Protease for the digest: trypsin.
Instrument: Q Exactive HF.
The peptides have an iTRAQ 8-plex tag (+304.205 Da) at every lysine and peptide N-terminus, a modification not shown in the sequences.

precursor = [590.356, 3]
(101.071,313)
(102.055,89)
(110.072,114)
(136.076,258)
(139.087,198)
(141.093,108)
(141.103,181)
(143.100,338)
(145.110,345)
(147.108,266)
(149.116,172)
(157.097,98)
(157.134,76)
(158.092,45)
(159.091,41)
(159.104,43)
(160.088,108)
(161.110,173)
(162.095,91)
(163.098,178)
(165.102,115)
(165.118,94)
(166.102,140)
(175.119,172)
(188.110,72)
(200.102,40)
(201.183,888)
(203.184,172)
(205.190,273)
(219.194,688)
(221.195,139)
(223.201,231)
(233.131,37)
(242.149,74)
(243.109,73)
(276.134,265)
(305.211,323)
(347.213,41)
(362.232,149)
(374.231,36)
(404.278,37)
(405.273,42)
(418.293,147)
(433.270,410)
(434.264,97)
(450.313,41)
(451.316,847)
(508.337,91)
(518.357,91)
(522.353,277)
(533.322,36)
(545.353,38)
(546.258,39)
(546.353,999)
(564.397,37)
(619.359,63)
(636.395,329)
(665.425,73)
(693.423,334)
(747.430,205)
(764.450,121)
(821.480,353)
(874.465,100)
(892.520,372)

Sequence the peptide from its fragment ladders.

Given a precursor m/z of 590.356 and a charge of 3+, the neutral mass equals 1768.046 Da.

y ladder, starting at 19.018 for water plus a proton, read from the C-terminus:
y1 451.316: +432.298 = K(+304.21)
y2 522.353: +71.037 = A
y3 636.395: +114.042 = N
y4 764.450: +128.055 = Q
Going from the last y ion to the whole peptide (MH+): 1004.60 = a gap that this step does not resolve

Beginning at a proton (1.007), read the b ions from the N-terminus:
b1 362.232: +361.225 = G with the terminal +304.21
b2 433.270: +71.038 = A
b3 546.353: +113.083 = L/I
b4 693.423: +147.070 = F
b5 821.480: +128.057 = Q
b6 892.520: +71.040 = A

The complement of y 764.450 lies 113.09 from b 892.520: L/I

It matches GALFQALQNAK, which is 1768.046 Da by calculation. The masses do not tell L from I, so that choice is not read from the ladders.

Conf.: very strong, 99%
Identified fragments:
- y1, 451.32
- y2, 522.35
- y3, 636.40
- y4, 764.45
- b1, 362.23
- b2, 433.27
- b3, 546.35
- b4, 693.42
- b5, 821.48
- b6, 892.52
- y4-NH3, 747.43
- a2, 405.27
- a3, 518.36
- a4, 665.43
- imm. Q, 101.07
- tag ion, 305.21